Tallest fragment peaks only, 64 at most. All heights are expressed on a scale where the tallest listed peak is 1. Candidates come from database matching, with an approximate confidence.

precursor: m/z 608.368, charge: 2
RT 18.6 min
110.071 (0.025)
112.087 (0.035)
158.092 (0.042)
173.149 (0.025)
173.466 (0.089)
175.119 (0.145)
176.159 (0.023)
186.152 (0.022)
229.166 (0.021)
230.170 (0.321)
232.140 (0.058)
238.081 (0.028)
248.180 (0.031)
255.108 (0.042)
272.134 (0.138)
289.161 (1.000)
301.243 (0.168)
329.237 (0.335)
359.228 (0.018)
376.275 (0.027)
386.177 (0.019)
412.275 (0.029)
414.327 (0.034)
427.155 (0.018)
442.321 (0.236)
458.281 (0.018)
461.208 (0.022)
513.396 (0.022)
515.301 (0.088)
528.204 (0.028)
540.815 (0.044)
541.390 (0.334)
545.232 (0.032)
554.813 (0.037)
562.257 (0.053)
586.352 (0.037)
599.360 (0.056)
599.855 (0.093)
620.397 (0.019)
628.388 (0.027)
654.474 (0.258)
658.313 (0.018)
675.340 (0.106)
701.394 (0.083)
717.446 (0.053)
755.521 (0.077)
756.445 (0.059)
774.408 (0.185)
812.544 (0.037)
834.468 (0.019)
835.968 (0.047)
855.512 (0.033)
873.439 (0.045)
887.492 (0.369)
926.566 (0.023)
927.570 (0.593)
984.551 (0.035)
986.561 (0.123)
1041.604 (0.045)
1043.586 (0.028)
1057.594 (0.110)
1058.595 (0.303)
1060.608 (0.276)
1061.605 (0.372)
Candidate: (tmt)-VIVITGDNR
Probability: 0.99
Elemental formula: C50[13C]4H95N14[15N]O16
Share of listed intensity explained: 67%
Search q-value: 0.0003
From protein: Calcium-transporting ATPase (CTHT_0054200, G0SBN4)
Protein positions: 610-618
Species: Chaetomium thermophilum
Observed mass: 1214.721 Da
Residues whose order the peaks leave open: none
Peak identities:
112.087,imm(R-NH3)
158.092,y1-NH3+
175.119,y1+
230.170,tag ion
272.134,y2-NH3+
289.161,y2+
301.243,a1+
329.237,b1+
386.177,y3-H2O+
414.327,a2+
442.321,b2+
461.208,y4+
513.396,a3+
541.390,b3+
545.232,y5-NH3+
562.257,y5+
599.360,parent-H2O++
599.855,parent-NH3++
654.474,b4+
658.313,y6-NH3+
675.340,y6+
755.521,b5+
774.408,y7+
812.544,b6+
887.492,y8+
927.570,b7+
1041.604,b8+

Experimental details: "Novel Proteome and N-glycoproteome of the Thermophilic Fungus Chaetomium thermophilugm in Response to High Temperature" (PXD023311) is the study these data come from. The sample derives from Thermochaetoides thermophila. Sample conditions: strain: CGMCC 3.17990; material: mycelium; medium: CCM medium; time: 3 days growth; temperature: 30, 50 and 55 °C mixed in one TMT set; fraction: 13. Protease used: trypsin. The instrument in this experiment was Q Exactive Plus; ions were fragmented by HCD.